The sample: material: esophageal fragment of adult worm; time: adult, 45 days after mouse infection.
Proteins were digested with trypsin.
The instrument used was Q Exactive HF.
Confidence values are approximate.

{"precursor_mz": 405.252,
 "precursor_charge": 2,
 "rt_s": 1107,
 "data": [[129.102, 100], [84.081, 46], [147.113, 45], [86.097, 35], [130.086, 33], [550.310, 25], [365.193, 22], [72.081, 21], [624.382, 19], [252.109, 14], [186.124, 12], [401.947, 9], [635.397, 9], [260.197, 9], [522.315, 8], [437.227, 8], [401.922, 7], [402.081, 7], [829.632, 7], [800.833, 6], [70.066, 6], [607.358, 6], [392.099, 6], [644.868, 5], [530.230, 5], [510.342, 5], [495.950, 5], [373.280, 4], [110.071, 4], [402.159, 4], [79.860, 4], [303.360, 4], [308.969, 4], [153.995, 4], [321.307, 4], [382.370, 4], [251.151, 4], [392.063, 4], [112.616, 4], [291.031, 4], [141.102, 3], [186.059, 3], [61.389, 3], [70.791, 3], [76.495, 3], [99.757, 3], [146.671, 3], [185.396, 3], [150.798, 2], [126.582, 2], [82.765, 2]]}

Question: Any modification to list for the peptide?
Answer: No modification to report.

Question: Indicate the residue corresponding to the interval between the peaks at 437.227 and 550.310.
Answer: Difference 113.083, in line with leucine or isoleucine (L/I) (residue mass 113.084).

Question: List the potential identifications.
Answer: GKNHLIK
Estimated confidence: 0.99

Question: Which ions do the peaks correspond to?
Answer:
129.102	y1-H2O
84.081	imm(K-NH3)
147.113	y1
86.097	imm(L/I)
130.086	y1-NH3
550.310	b5
365.193	int NHL
624.382	y5
186.124	b2
260.197	y2
522.315	a5
437.227	b4
607.358	y5-NH3
510.342	y4
373.280	y3
110.071	imm(H)

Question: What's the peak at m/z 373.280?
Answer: m/z 373.280 = y3; the last 3 residues (LIK), charge 1+.

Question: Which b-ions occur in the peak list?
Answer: b2, b4 and b5.

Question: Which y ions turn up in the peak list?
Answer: y1, y2, y3, y4 and y5.

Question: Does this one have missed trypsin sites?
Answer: Missed cleavage count: 1; located after K2.